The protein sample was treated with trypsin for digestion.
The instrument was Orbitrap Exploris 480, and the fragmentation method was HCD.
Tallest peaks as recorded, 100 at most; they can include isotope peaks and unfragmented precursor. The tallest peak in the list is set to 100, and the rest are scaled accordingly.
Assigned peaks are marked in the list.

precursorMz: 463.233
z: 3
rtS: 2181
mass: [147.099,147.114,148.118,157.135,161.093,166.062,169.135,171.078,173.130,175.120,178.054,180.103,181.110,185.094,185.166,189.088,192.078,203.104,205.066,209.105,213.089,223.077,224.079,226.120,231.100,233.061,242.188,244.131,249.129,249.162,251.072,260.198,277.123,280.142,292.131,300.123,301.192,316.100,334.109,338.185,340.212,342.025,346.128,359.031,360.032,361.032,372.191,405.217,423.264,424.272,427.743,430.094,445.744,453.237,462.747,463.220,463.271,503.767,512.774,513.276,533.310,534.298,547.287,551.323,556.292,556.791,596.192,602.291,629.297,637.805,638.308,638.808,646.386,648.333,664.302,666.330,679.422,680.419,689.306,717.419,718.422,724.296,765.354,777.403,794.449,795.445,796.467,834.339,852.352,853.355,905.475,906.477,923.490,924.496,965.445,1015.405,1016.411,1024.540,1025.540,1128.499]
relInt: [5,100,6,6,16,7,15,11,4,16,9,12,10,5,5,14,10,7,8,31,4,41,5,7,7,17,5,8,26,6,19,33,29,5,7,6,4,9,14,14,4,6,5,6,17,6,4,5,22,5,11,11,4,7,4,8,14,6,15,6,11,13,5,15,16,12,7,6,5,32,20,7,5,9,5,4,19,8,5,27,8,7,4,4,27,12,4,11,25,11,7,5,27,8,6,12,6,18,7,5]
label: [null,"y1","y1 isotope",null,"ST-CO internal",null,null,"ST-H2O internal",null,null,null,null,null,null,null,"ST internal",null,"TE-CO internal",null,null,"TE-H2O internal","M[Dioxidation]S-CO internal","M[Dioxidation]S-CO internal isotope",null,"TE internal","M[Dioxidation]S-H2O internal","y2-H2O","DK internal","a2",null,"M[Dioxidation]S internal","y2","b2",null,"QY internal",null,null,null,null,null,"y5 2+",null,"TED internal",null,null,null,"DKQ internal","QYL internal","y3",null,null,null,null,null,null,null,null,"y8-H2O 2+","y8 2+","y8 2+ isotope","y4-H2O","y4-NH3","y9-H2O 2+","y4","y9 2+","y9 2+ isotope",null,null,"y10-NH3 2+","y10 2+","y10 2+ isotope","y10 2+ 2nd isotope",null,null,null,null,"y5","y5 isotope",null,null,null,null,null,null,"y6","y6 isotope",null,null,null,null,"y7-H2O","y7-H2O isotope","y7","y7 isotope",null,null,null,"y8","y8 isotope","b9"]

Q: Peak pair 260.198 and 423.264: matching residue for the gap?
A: Subtraction gives 163.066, which matches the residue mass of tyrosine (Y) (163.063).

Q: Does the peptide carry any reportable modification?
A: Yes, the peptide is modified: dioxidation on M2.

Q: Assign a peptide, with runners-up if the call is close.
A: IM[Dioxidation]STEDKQYLK
Chance of being right: 90%

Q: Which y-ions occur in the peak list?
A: y1, y2, y3, y4, y5, y6, y7, y8, y9 and y10.

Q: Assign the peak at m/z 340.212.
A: Peak at m/z 340.212, assigned y5 2+: the last 5 residues (KQYLK), charge 2+.